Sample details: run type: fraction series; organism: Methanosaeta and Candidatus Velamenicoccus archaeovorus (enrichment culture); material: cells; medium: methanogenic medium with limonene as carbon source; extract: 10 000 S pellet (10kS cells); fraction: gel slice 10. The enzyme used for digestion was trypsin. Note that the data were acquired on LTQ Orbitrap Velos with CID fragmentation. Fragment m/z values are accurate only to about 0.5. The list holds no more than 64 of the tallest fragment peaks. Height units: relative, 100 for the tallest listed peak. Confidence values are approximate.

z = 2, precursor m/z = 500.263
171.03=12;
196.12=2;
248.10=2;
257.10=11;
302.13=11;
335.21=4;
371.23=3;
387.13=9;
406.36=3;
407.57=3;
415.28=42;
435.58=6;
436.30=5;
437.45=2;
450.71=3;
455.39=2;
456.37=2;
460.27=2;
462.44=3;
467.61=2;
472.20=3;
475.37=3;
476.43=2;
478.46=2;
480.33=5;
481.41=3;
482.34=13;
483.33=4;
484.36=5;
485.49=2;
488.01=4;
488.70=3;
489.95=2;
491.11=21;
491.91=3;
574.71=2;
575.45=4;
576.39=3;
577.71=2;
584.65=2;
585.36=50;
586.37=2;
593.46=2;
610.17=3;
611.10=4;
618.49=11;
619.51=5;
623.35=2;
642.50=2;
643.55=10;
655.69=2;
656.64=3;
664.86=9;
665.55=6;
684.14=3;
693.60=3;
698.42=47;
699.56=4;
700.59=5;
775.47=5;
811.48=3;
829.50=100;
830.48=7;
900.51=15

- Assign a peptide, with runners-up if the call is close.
  VAMLSYSTK
Confidence: 0.99

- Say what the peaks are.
  b2 at 171.03; b3 at 302.13; y3 at 335.21; b4 at 415.28; y4-H2O at 480.33; b5-H2O at 484.36; b5-H2O M+1 at 485.49; precursor-H2O++ at 491.11; y5 at 585.36; y5 M+1 at 586.37; y6 at 698.42; y6 M+1 at 699.56; y7-H2O at 811.48; y7 at 829.50; y7 M+1 at 830.48; y8 at 900.51